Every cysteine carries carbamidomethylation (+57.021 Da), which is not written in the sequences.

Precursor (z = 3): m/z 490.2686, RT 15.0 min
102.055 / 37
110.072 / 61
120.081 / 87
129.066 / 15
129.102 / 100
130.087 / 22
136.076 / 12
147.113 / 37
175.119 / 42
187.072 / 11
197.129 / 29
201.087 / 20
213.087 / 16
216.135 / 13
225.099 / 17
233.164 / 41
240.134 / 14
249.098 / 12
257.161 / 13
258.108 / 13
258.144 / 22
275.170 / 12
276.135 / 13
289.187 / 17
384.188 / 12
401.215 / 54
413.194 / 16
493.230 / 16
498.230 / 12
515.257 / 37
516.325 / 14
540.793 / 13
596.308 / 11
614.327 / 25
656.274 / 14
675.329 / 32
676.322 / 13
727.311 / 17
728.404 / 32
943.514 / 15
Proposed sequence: IFQHSKPDLQQK
Certainty: probable
Theoretical neutral mass: 1467.7834 Da; Precursor error: +0.4 ppm; Intensity explained: 48%; Cleavages seen: 5 of 11; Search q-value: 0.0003; From protein: NBAS subunit of NRZ tethering complex (NBAS, A2RRP1)
Peak assignments: 129.102 y1-H2O, 120.081 imm. F, 110.072 imm. H, 233.164 a2, 147.113 y1, 728.404 y6, 258.144 y2-NH3, 130.087 y1-NH3, 413.194 internal FQH, 943.514 y8, 257.161 y2-H2O, 540.793 y9²⁺, 275.170 y2, 596.308 y10-NH3²⁺

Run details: The sample analysed here came from Homo sapiens. The sample: run type: fraction series; strain: 143B osteosarcoma-derived cybrid; genotype: lacking mitochondrial MT-CO1 (Cox1); extract: blue-native gel slice, in-gel tryptic digest; fraction: 37. Cleaved with trypsin. Fragment spectra were generated by HCD and measured on Q Exactive.